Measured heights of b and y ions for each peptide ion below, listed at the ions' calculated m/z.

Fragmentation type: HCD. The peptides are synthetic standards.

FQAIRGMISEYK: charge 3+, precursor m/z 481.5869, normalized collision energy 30
147.113 18 y1
276.134 15 b2
310.176 36 y2
347.171 2 b3
439.219 1 y3
492.253 3 y8++
526.251 7 y4
548.795 8 y9++
584.313 100 y10++
639.335 9 y5
648.342 42 y11++
804.419 2 b7
827.397 2 y7
1133.577 2 b10

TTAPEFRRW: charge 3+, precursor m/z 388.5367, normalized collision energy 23
203.103 9 b2
205.097 2 y1
332.688 8 y4++
445.735 31 y6++
481.254 100 y7++
531.778 61 y8++

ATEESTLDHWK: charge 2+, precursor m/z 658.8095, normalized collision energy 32
147.113 17 y1
173.092 57 b2
302.135 13 b3
333.192 48 y2
349.685 1 y5++
400.208 4 y6++
431.177 12 b4
443.725 11 y7++
470.251 58 y3
508.246 11 y8++
518.209 3 b5
572.767 24 y9++
585.278 41 y4
585.757 1 b10++
623.291 33 y10++
698.362 33 y5
732.341 1 b7
799.410 40 y6
847.368 2 b8
886.442 100 y7
984.427 6 b9
1015.484 66 y8
1144.527 50 y9
1170.506 2 b10
1245.575 3 y10

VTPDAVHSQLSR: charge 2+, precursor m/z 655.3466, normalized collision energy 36
175.119 7 y1
201.123 12 b2
262.151 5 y2
364.196 28 y6++
375.235 2 y3
413.730 5 y7++
449.249 17 y8++
484.240 3 b5
503.294 10 y4
506.762 12 y9++
555.289 64 y10++
590.326 56 y5
605.812 11 y11++
727.385 100 y6
826.453 25 y7
897.490 30 y8
935.458 2 b9
1012.517 27 y9
1109.570 52 y10

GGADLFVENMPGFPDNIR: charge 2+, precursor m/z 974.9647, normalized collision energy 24
175.119 4 y1
186.087 1 b3
288.203 2 y2
301.114 4 b4
402.246 3 y3
414.198 8 b5
517.273 1 y4
561.267 12 b6
614.326 54 y5
645.301 1 y11++
660.335 13 b7
694.835 1 y12++
761.394 4 y6
768.369 2 y13++
789.378 8 b8
818.416 5 y7
824.911 2 y14++
903.421 6 b9
915.468 100 y8
917.943 1 y16++
1034.461 35 b10
1046.509 13 y9
1131.514 2 b11
1160.552 15 y10
1188.535 1 b12
1289.594 20 y11
1335.604 15 b13
1388.663 13 y12
1535.731 5 y13
1547.683 1 b15
1774.811 1 b17

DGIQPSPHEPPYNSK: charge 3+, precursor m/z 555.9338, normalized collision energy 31
147.113 12 y1
173.056 9 b2
234.145 13 y2
286.140 34 b3
348.188 8 y3
353.182 8 y6++
414.198 3 b4
486.233 22 y8++
511.251 4 y4
534.759 80 y9++
578.275 13 y10++
608.304 13 y5
626.801 99 y11++
690.831 7 y12++
705.357 100 y6
834.399 16 y7
971.458 8 y8
1068.511 10 y9
1155.543 2 y10

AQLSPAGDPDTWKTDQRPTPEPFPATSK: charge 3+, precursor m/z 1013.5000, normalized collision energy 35
147.113 8 y1
200.103 100 b2
234.145 13 y2
313.187 17 b3
335.193 17 y3
400.219 5 b4
406.230 4 y4
503.282 51 y5
650.351 3 y6
728.383 4 y13++
747.404 14 y7
837.410 1 b9
876.446 1 y8
900.468 4 y16++
952.437 1 b10
973.499 6 y9
993.508 2 y17++
1044.031 4 y18++
1101.545 2 y19++
1150.071 12 y20++
1171.599 3 y11
1271.614 2 y23++
1320.141 2 y24++
1327.700 4 y12
1455.759 10 y13
1570.786 2 y14
1671.834 6 y15
1799.929 3 y16

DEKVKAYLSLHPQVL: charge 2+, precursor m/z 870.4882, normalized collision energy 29
132.102 5 y1
245.077 7 b2
359.229 6 y3
373.172 23 b3
456.282 100 y4
472.240 59 b4
593.341 15 y5
600.335 8 b5
642.851 11 b11++
671.372 18 b6
706.425 7 y6
748.453 13 y13++
755.407 42 b13++
793.457 17 y7
804.941 46 b14++
812.975 24 y14++
834.436 13 b7
906.541 13 y8
947.520 11 b8
1034.552 7 b9
1069.604 20 y9
1140.641 30 y10
1147.636 8 b10
1268.736 35 y11
1284.695 51 b11
1367.805 8 y12

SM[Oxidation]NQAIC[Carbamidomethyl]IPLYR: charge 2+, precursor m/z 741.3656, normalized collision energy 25
175.119 8 y1
235.075 23 b2
338.182 4 y2
349.118 9 b3
451.266 3 y3
477.176 20 b4
548.213 23 b5
548.319 100 y4
567.310 1 y9++
624.332 5 y10++
661.297 13 b6
661.403 17 y5
821.328 5 b7
821.434 77 y6
934.412 13 b8
934.518 56 y7
1005.555 53 y8
1133.614 13 y9
1247.656 23 y10

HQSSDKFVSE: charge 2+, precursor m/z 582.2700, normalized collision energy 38
148.060 100 y1
235.092 27 y2
266.125 23 b2
415.693 11 b7++
508.743 7 b9++
555.216 16 b5
898.415 9 y8
929.448 7 b8

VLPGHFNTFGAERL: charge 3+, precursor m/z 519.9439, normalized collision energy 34
132.102 3 y1
213.160 44 b2
244.645 1 y4++
288.203 12 y2
346.690 2 y6++
417.246 12 y3
488.283 13 y4
545.304 100 y5
596.299 61 y10++
624.810 16 y11++
673.336 99 y12++
692.373 37 y6
729.878 4 y13++
793.420 26 y7
866.452 3 b8
907.463 53 y8
1054.532 58 y9
1191.591 3 y10
1248.612 4 y11

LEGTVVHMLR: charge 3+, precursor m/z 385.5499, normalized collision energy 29
175.119 44 y1
243.134 9 b2
278.655 39 y4++
288.203 18 y2
328.189 22 y5++
377.723 11 y6++
419.243 43 y3
456.758 16 y8++
521.279 3 y9++
556.302 100 y4
655.371 74 y5
754.439 20 y6